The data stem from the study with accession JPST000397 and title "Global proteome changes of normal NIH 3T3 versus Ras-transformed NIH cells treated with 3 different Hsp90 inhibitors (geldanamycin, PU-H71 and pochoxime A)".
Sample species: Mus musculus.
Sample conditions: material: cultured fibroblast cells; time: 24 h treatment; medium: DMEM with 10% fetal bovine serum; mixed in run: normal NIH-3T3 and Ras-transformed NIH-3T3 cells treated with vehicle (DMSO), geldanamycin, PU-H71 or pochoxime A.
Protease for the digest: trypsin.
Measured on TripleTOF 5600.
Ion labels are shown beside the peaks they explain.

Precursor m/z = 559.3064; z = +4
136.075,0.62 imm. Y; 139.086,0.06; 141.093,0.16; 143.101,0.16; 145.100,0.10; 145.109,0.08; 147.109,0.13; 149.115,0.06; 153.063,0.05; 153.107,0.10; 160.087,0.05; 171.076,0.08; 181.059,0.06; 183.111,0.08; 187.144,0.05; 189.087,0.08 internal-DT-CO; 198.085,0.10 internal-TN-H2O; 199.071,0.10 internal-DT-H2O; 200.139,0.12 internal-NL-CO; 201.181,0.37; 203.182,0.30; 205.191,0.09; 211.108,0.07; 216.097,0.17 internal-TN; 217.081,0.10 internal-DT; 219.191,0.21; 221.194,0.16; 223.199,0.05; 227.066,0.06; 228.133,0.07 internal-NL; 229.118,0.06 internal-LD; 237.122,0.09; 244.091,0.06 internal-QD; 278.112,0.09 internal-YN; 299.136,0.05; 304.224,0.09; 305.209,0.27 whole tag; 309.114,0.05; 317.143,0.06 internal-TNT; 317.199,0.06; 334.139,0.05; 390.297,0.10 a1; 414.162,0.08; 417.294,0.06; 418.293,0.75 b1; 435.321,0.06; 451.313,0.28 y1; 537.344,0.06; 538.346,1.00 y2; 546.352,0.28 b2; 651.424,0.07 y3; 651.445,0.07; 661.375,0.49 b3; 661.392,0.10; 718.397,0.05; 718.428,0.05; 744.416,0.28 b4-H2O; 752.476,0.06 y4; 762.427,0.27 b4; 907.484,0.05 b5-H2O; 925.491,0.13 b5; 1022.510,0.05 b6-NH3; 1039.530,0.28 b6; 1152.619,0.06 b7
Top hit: (itraq8)-LQDTYNLDTNTISK(itraq8), probability 0.99
Modifications: an iTRAQ 8-plex tag on the N-terminus and an iTRAQ 8-plex tag on K14 | Formula: C83[13C]14H160N24[15N]2O33 | Precursor error: -3.9 ppm | Matched intensity: 64% | Cleavages seen: 11 of 13 | Species: Mus musculus | Neutral mass: 2233.196 Da